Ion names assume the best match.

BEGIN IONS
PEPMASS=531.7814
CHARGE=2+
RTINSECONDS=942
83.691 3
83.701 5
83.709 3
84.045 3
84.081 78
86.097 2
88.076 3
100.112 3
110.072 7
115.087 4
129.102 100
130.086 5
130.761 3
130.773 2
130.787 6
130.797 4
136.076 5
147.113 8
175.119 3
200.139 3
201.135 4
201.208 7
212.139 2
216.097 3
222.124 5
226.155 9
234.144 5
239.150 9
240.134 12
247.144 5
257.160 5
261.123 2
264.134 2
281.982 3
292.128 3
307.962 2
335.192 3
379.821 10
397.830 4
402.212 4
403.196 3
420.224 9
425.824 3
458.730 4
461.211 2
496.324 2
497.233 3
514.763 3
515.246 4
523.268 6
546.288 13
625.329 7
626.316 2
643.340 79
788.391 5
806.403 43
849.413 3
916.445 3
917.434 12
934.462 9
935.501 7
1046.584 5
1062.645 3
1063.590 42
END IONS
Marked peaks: {"147.113": "y1+ +K", "234.144": "y2+ +S", "335.192": "y3+ +T", "546.288": "y5+ +PN", "643.340": "y6+ +P", "806.403": "y7+ +Y", "934.462": "y8+ +Q", "257.160": "b2+ +KQ", "420.224": "b3+ +Y", "916.445": "b8+", "458.730": "b8++", "129.102": "y1-H2O+", "130.086": "y1-NH3+", "625.329": "y6-H2O+", "626.316": "y6-NH3+", "788.391": "y7-H2O+", "917.434": "y8-NH3+", "239.150": "b2-H2O+", "240.134": "b2-NH3+", "402.212": "b3-H2O+", "403.196": "b3-NH3+", "523.268": "precursor-NH3++", "216.097": "NT internal", "261.123": "YP internal", "264.134": "QY-CO internal", "292.128": "QY internal", "497.233": "PPNTS internal", "84.045": "imm Q-NH3", "84.081": "imm K-NH3", "136.076": "imm Y"}
Leading candidate: KQYPPNTSK
Reliability: 99%
Modified residues: none
Elemental formula: C47H75N13O15
Monoisotopic mass: 1061.5506 Da
Mass error: -2.2 ppm
Intensity explained: 72%
Bonds covered: 7 of 8
Observed mass: 1061.548 Da

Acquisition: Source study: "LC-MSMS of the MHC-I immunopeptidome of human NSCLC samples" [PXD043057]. Taxonomy: Homo sapiens. Sample details: material: lung tumor tissue; clinical group: non-small cell lung carcinoma; extract: MHC class I immunoprecipitation (W6/32), eluted peptides. Prep note: protease digestion skipped. Instrument: orbitrap.